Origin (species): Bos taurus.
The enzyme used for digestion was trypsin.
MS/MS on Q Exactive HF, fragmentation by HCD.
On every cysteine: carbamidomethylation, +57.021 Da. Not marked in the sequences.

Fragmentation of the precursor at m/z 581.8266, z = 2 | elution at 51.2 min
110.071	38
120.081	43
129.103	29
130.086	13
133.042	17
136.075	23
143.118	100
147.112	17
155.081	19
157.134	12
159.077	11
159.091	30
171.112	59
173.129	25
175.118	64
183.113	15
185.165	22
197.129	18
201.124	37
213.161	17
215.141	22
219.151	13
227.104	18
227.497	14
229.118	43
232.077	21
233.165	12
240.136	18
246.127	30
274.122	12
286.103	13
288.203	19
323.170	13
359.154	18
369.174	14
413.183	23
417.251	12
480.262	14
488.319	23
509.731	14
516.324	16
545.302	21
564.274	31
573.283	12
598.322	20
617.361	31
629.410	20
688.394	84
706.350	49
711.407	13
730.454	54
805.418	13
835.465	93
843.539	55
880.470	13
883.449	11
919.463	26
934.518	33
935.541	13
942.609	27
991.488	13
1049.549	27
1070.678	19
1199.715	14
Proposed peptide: LDVFAESLIR [firm, 99%]
Modified residues: none
Chemical formula: C53H87N13O16
Calculated mass: 1161.6394 Da
Share of listed intensity explained: 28%
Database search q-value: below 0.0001
Protein's organism: Bos taurus
Fragment ions: y7 = 835.465; y6 = 688.394; y1 = 175.118; Imm-F = 120.081; b2 = 229.118; a2 = 201.124; y5 = 617.361; y9 = 1049.549; y4 = 488.319; y2 = 288.203